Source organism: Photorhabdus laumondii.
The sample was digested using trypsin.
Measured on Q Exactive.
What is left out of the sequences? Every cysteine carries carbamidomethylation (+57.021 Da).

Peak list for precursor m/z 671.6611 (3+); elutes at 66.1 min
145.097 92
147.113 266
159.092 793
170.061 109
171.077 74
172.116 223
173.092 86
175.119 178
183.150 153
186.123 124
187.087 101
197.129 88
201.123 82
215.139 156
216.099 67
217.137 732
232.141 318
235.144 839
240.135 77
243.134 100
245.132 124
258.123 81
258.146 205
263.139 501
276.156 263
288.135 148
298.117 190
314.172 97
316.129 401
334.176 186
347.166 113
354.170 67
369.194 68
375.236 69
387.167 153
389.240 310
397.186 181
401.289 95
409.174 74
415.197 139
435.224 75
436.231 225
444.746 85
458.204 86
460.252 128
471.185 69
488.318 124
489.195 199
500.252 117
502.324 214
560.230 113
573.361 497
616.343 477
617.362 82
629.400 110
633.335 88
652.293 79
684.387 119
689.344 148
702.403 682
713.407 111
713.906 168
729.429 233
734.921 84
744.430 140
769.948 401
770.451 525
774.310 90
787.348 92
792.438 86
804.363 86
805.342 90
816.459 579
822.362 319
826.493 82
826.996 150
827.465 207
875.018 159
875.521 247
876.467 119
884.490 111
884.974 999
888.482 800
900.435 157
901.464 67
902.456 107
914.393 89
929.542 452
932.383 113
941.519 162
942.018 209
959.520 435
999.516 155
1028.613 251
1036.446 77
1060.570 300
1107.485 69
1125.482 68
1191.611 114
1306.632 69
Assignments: 147.113 is y1 +K, 276.156 is y2 +E, 389.240 is y3 +I, 502.324 is y4 +L, 573.361 is y5 +A, 702.403 is y6 +E, 888.482 is y7 +W, 444.746 is y7²⁺, 959.520 is y8 +A, 1060.570 is y9 +T, 1191.611 is y10 +M, 1306.632 is y11 +D, 263.139 is b2 +VY, 334.176 is b3 +A, 435.224 is b4 +T, 822.362 is b8, 1125.482 is b11 +MTA, 258.146 is y2-H2O, 684.387 is y6-H2O, 436.231 is y7-NH3²⁺, 245.132 is b2-H2O, 805.342 is b8-NH3, 1036.446 is b10-H2O, 1107.485 is b11-H2O, 235.144 is a2, 314.172 is EAL internal, 387.167 is AWE internal, 458.204 is AWEA internal, 500.252 is WEAL internal, 159.092 is Imm-W
Rank 1: VYATGNTDMTAWEALIEK (confidence 0.99)
Modifications: none
Elemental formula: C89H137N21O30S
Intensity explained: 40%
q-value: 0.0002
Order taken from the database: V1-Y2, G5-T7